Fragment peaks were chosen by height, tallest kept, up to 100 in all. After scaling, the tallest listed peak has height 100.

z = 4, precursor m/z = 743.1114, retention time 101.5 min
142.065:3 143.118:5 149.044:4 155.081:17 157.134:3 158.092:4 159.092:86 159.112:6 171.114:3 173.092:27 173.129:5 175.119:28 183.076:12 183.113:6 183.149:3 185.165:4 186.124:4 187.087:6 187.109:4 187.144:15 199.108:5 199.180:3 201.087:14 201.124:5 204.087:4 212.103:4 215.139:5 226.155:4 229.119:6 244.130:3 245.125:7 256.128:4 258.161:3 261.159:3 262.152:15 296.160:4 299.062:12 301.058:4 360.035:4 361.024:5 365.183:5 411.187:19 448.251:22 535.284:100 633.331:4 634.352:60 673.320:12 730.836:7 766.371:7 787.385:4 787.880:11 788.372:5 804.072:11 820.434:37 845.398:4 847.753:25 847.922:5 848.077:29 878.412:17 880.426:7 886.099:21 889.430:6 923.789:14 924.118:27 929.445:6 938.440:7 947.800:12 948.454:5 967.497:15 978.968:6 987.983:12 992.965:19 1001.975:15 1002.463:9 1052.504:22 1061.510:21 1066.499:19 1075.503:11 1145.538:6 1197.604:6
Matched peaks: 175.119 [y1 +R], 262.152 [y2 +S], 448.251 [y4 +SV], 535.284 [y5 +S], 634.352 [y6 +V], 820.434 [y7 +W], 967.497 [y8 +F], 766.371 [y19(3+)], 804.072 [y20(3+) +L], 847.753 [y21(3+) +M], 886.099 [y22(3+) +D], 923.789 [y23(3+) +L], 201.087 [b2 +EA], 673.320 [b6], 1001.975 [b17(2+)], 1075.503 [b18(2+) +F], 158.092 [y1-NH3], 245.125 [y2-NH3], 183.076 [b2-H2O], 296.160 [b3-H2O], 411.187 [b4-H2O], 878.412 [b15-H2O(2+)], 992.965 [b17-H2O(2+)], 1066.499 [b18-H2O(2+)], 173.092 [a2], 159.112 [internal-VS-CO], 187.109 [internal-VS], 187.144 [internal-LT-CO], 201.124 [internal-LD-CO], 215.139 [internal-LT], 229.119 [internal-LD], 159.092 [imm(W)], 924.118 [y23(3+) M+1]
Proposed peptide: EALDMLTWRAEREGDTQFWVSSVSR - 99%
Modifications: none
Formula: C129H197N37O42S
Theoretical neutral mass: 2968.4138 Da
Precursor error: +0.9 ppm
Bond coverage: 12 of 24
Measured neutral mass: 2968.416 Da
Residues whose order the peaks leave open: E1-A2, T7-Q17, S22-V23

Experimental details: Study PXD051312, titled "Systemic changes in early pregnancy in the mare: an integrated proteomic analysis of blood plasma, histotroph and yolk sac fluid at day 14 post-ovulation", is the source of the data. Source species: Equus caballus. Protein digestion was performed with trypsin. Fragmentation used: HCD.